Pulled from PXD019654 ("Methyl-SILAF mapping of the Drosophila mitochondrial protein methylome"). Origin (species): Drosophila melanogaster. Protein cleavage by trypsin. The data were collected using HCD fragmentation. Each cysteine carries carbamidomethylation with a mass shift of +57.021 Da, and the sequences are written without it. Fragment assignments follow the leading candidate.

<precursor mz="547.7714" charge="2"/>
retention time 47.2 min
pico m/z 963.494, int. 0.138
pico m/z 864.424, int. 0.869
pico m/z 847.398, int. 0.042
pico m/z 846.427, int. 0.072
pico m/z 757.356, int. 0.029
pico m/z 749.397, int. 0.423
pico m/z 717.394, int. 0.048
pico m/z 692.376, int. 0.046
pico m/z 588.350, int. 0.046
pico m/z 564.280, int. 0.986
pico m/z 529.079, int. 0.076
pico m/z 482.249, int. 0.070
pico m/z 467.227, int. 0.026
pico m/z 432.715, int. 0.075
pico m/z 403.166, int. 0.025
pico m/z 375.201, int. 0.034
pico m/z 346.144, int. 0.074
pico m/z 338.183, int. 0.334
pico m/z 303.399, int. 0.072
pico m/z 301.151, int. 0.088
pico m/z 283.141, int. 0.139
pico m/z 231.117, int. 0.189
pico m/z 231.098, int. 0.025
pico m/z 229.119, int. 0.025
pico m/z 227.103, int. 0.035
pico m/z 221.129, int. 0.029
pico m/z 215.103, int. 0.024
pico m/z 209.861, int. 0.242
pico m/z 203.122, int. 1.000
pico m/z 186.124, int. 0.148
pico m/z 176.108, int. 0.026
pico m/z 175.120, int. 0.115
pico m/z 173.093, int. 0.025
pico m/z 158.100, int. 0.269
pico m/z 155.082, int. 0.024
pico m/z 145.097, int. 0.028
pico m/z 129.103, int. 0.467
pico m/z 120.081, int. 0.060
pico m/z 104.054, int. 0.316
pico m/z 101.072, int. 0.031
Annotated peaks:
mz,ion
175.120,y1
338.183,y2
467.227,y3
564.280,y4
692.376,y5
749.397,y6
375.201,y6++
864.424,y7
432.715,y7++
963.494,y8
482.249,y8++
231.117,b2
346.144,b3
403.166,b4
757.356,b7
847.398,y7-NH3
203.122,a2
186.124,internal GK
215.103,internal VD
227.103,internal PE
301.151,internal DGK
104.054,M immonium
Candidates:
1. MVDGKPEYR | 99%
Modified residues: none
Formula: C47H75N13O15S
Mass error: +5.1 ppm
Intensity explained: 75%
Backbone bonds with an ion: 8 of 8
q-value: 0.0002
Species: Drosophila melanogaster
Precursor neutral mass: 1093.528 Da
Order not shown by the fragments: none